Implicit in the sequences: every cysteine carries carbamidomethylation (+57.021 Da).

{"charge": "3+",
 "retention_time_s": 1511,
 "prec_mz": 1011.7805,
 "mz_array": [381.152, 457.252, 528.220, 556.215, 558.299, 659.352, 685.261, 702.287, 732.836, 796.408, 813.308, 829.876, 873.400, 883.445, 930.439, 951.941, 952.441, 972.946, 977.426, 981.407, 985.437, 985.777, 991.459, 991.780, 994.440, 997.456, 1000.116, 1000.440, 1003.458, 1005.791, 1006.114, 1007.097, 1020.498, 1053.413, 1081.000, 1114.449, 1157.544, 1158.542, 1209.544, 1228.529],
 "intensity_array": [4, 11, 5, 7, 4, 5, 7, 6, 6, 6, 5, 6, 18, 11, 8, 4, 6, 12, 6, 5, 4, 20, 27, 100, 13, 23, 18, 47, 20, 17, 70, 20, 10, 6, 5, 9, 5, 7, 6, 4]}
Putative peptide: QGSYHEQSVDR(+0.98)SGHSGYHHSHTTPQGR [40%]
Measured neutral mass: 3032.320 Da
Fragment annotation: y4 at 457.252, b5-NH3 at 556.215, y5 at 558.299, y6 at 659.352, b6-NH3 at 685.261, b6 at 702.287, y13(2+) at 732.836, y7 at 796.408, b7-NH3 at 813.308, y15(2+) at 829.876, y16(2+) at 873.400, y8 at 883.445, y17(2+) at 951.941, y17(2+) iso1 at 952.441, y18-H2O(2+) at 1000.440, y9-NH3 at 1003.458, p-H2O(3+) at 1005.791, p-NH3(3+) at 1006.114, y9 at 1020.498, b10-NH3 at 1114.449, y10 at 1157.544

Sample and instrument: The origin of the sample is Homo sapiens. Conditions of this sample: material: reconstructed human epidermis. The protease here was trypsin. Tandem mass spectra were obtained on Q Exactive HF.